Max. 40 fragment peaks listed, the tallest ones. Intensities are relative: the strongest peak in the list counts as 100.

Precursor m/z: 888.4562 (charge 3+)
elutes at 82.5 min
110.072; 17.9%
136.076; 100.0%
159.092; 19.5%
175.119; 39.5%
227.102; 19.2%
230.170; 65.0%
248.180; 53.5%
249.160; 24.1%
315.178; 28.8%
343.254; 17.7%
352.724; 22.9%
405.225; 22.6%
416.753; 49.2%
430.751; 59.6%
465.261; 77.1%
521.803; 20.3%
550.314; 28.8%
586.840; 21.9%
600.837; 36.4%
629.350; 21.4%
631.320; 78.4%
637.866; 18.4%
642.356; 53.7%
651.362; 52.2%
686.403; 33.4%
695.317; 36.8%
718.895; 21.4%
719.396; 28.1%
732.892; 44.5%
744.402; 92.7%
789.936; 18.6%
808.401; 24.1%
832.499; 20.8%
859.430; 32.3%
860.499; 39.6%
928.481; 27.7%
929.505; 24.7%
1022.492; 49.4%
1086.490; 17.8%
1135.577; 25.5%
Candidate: [TMT6plex]-RFQAQS[Dehydrated]LGTTYIYDIPEM[Oxidation]FR
Match probability: 90%
PTMs: a TMT 6/10/11-plex tag on the N-terminus, dehydration on S6 and oxidation on M18
Molecular formula: C119[13C]4H184N29[15N]O34S
Monoisotopic mass: 2662.3416 Da
Explained intensity: 72%
Cleavages seen: 11 of 19
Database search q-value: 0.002
Measured neutral mass: 2662.347 Da
Peak identities:
- 175.119: y(1)
- 695.317: y(5)
- 808.401: y(6)
- 1086.490: y(8)
- 860.499: b(5)
- 430.751: b(5)^2
- 465.261: b(6)^2
- 521.803: b(7)^2
- 550.314: b(8)^2
- 600.837: b(9)^2
- 651.362: b(10)^2
- 732.892: b(11)^2
- 928.481: b(14)^2
- 405.225: y(3)-CH4SO
- 631.320: y(5)-CH4SO
- 744.402: y(6)-CH4SO
- 859.430: y(7)-CH4SO
- 1022.492: y(8)-CH4SO
- 1135.577: y(9)-CH4SO
- 642.356: b(10)-H2O^2
- 832.499: a(5)
- 227.102: internal PE
- 136.076: imm. Y
- 230.170: intact tag

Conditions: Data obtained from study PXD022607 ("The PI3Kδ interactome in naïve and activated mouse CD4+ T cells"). Sample origin: Mus musculus. Proteins were cut into peptides with trypsin. The instrument in this experiment was Q Exactive Plus; ions were fragmented by HCD.